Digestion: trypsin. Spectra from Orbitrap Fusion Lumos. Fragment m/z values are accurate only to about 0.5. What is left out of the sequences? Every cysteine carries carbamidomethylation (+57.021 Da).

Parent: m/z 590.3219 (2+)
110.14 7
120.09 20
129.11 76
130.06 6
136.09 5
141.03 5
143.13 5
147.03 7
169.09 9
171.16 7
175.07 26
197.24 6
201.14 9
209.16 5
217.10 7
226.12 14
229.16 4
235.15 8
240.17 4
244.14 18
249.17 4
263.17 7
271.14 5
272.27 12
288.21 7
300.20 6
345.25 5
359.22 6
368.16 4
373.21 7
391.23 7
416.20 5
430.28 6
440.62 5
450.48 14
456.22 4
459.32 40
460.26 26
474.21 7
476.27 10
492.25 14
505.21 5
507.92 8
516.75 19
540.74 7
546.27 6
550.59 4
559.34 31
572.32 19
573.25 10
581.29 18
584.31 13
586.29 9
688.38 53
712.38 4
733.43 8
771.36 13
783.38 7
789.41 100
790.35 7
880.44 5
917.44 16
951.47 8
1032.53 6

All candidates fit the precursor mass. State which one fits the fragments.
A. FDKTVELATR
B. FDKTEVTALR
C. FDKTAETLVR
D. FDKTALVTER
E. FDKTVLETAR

Choice B (FDKTEVTALR).

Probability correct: 99%
Ion assignments: 175.07 y1; 235.15 a2; 263.17 b2; 288.21 y2; 359.22 y3; 373.21 b3-H2O; 391.23 b3; 450.48 y8-H2O(2+); 459.32 y8(2+); 460.26 y4; 474.21 b4-H2O; 492.25 b4; 507.92 y9-H2O(2+); 516.75 y9(2+); 559.34 y5; 581.29 p-H2O(2+); 688.38 y6; 771.36 y7-H2O; 789.41 y7; 790.35 y7 isotope; 917.44 y8; 1032.53 y9